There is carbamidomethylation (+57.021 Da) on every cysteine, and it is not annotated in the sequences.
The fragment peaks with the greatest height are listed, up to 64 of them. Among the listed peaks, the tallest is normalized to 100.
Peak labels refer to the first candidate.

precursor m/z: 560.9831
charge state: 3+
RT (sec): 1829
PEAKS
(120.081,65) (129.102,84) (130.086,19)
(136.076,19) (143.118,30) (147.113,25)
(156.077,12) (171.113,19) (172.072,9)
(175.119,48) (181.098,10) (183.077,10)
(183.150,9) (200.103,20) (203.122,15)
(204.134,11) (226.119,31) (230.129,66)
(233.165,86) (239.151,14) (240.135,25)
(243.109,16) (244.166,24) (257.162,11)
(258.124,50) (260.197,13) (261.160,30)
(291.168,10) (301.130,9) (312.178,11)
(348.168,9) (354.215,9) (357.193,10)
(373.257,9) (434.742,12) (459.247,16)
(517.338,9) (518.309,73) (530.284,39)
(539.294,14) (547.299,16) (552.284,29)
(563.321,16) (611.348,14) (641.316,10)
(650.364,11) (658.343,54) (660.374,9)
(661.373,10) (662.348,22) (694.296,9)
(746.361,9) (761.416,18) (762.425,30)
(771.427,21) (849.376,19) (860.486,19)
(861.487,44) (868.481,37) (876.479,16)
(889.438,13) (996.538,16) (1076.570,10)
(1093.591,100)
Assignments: 120.081 = imm(F), 175.119 = y1, 200.103 = AQ internal, 226.119 = PGA internal, 230.129 = y3^2+, 233.165 = a2, 257.162 = QK internal, 261.160 = b2, 312.178 = y2, 354.215 = QKP internal, 434.742 = y7^2+, 459.247 = y3, 530.284 = y4, 547.299 = y10^2+, 611.348 = y11^2+, 641.316 = y5-NH3, 658.343 = y5, 771.427 = y6, 868.481 = y7, 996.538 = y9, 1076.570 = y10-NH3, 1093.591 = y10
Call: FLAQKPGAPLQAFHR - very high
Modifications: none
Molecular formula: C79H121N23O18
Theoretical neutral mass: 1679.9260 Da
Precursor mass error: +0.9 ppm
Share of listed intensity explained: 47%
Protein: DENN domain-containing protein 1C (DENND1C, Q8IV53)
Taxon: Homo sapiens
Residues the ladder does not order: F1-L2, A3-Q4, G7-A8

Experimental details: The sample analysed here came from Homo sapiens. Fragmentation | HCD.